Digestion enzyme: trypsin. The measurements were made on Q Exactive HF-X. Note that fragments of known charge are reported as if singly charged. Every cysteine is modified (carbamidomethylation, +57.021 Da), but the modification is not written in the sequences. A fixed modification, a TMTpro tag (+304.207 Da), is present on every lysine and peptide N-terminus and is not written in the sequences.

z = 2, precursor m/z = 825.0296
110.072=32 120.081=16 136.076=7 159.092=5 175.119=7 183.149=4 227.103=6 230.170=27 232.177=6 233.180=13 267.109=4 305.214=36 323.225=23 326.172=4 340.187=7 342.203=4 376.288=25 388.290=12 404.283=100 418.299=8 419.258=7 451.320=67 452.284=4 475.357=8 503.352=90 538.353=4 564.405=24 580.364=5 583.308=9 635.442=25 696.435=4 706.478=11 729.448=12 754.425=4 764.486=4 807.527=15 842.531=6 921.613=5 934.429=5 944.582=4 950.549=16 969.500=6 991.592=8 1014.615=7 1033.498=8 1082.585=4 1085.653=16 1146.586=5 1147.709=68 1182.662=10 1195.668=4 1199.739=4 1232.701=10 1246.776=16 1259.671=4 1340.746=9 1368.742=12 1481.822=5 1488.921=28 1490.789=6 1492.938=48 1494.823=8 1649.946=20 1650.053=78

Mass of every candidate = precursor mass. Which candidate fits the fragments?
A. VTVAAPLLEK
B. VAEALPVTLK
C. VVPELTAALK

Option C, VVPELTAALK.

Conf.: 0.99
Peak annotations: 451.32 [y1] | 564.41 [y2] | 635.44 [y3] | 706.48 [y4] | 807.53 [y5] | 404.28 [b1] | 503.35 [b2] | 729.45 [b4] | 842.53 [b5] | 1014.62 [b7] | 1085.65 [b8] | 376.29 [a1] | 475.36 [a2] | 326.17 [int VPE] | 340.19 [int PEL] | 583.31 [int PELTAA] | 305.21 [whole tag]